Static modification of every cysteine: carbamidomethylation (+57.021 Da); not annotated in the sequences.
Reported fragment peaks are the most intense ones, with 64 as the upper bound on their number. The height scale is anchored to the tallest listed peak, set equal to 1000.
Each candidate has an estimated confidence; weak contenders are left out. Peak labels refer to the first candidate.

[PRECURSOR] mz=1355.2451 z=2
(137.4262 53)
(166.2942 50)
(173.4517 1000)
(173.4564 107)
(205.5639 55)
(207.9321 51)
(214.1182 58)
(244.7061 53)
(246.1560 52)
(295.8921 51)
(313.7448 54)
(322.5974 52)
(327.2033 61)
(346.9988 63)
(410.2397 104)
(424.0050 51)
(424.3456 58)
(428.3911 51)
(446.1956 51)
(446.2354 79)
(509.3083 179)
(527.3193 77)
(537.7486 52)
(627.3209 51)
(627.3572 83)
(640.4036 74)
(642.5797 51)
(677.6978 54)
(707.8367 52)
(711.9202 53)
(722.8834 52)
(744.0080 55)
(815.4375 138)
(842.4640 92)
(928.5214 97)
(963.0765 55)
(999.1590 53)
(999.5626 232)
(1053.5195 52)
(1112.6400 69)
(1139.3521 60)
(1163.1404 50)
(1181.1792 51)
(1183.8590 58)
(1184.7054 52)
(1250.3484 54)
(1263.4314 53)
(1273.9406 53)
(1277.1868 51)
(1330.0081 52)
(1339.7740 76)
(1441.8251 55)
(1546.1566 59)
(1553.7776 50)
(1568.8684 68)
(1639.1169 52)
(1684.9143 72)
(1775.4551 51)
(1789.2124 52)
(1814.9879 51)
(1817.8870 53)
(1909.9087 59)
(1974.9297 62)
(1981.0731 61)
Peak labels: 246.1560 -> y2 +AR, 446.2354 -> y4 +EA, 815.4375 -> y8, 928.5214 -> y9 +L, 999.5626 -> y10 +A, 1112.6400 -> y11 +L, 1339.7740 -> y13 +NL, 1568.8684 -> y15 +QT, 214.1182 -> b2 +NV, 327.2033 -> b3 +L, 527.3193 -> b5 +TV, 640.4036 -> b6 +I, 842.4640 -> b8 +SD, 410.2397 -> b4-H2O, 509.3083 -> b5-H2O
Interpretation: NVLTVISDIADQTNLLALNAAIEAAR
Assignment confidence: 99%
Alternatives: none close
Modifications: none | Intensity explained: 28% | Bond coverage: 13 of 25 | Observed mass: 2708.476 Da

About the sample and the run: The study's record names Sulfurospirillum multivorans and Sulfurospirillum cavolei NBRC 109482. Digestion: trypsin. These are HCD spectra acquired on Orbitrap Fusion.